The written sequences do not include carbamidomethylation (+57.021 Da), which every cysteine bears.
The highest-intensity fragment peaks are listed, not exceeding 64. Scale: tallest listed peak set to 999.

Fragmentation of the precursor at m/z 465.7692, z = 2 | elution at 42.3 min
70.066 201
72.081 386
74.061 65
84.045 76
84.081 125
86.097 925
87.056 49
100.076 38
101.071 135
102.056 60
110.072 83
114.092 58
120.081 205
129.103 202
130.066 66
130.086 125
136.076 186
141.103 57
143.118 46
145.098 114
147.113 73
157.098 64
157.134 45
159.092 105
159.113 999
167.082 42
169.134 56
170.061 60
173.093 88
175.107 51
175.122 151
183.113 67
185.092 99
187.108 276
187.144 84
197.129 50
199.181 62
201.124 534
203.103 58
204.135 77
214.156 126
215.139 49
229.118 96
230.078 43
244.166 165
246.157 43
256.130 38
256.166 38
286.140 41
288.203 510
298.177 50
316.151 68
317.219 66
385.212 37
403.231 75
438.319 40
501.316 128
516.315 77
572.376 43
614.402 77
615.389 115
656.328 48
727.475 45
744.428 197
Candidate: SVEVLDLR
Assignment confidence: 99%
Runners-up: none close
Chemical formula: C40H71N11O14
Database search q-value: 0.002
Order not shown by the fragments: S1-V2
Fragment assignments: 159.11 a2 | 86.10 imm(L/I) | 201.12 int VE-CO | 288.20 y2 | 72.08 imm(V) | 187.11 b2 | 744.43 y6 | 175.12 y1 | 615.39 y5 | 229.12 int VE | 516.32 y4 | 84.05 imm(E-H2O) | 403.23 y3 | 316.15 b3 | 102.06 imm(E)

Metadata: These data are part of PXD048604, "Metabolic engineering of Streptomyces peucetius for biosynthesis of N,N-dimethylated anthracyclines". The origin of the sample is Streptomyces peucetius subsp. caesius. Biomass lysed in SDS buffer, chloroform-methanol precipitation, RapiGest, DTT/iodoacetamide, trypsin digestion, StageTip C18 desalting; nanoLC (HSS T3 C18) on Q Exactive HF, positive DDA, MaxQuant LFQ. Protein digestion was performed with trypsin. Instrument: Q Exactive HF; fragmentation: HCD.